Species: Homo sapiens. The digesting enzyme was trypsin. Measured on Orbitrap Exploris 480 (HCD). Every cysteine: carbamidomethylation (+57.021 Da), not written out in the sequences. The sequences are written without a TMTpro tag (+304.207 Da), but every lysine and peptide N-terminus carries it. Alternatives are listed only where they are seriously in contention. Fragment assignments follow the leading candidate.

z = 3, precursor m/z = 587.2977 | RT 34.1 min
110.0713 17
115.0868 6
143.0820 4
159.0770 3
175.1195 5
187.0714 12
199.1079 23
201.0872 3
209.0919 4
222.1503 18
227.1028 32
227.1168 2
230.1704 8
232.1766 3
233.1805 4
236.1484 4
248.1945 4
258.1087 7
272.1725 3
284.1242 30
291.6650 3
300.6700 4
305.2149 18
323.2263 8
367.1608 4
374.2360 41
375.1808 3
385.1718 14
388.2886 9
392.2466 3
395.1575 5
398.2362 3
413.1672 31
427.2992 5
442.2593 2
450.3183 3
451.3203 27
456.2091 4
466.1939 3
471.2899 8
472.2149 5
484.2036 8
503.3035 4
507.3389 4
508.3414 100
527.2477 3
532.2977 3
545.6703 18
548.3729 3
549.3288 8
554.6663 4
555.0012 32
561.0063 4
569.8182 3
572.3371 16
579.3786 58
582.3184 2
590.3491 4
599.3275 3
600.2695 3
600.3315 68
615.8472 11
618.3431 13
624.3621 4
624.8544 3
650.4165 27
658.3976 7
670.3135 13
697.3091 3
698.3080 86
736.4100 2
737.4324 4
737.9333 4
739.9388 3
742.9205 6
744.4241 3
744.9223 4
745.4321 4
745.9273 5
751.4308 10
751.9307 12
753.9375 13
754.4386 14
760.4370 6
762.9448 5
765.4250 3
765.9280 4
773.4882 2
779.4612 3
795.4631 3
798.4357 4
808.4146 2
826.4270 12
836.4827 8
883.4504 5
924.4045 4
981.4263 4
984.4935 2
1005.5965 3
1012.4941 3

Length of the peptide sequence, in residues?
Residues: 11.

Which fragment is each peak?
mz,ion
451.3203,y1 +K
508.3414,y2 +G
579.3786,y3 +A
650.4165,y4 +A
779.4612,y5 +E
836.4827,y6 +G
472.2149,b1 +S(+79.97)
698.3080,b3 +PE
924.4045,b5 +PE
981.4263,b6 +G
471.2899,b2-H3PO4
600.3315,b3-H3PO4
826.4270,b5-H3PO4
883.4504,b6-H3PO4
1012.4941,b7-H3PO4
670.3135,a3
115.0868,AA-CO internal
143.0820,AA internal
159.0770,EG-CO internal
187.0714,EG internal
199.1079,PE-CO internal
201.0872,EA internal
209.0919,PE-H2O internal
227.1028,PE internal
258.1087,GEA internal
284.1242,PEG internal
413.1672,EPEG internal
484.2036,PEGEA internal
305.2149,tag ion

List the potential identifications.
* S(+79.97)PEPEGEAAGK (confidence 99%)

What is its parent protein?
Interferon regulatory factor 2-binding protein 1 (IRF2BP1, Q8IU81), residues 384 to 394.

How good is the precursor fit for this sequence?
Using the theoretical m/z of 587.2968, one obtains an error of +1.5 ppm.

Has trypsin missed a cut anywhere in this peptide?
None present.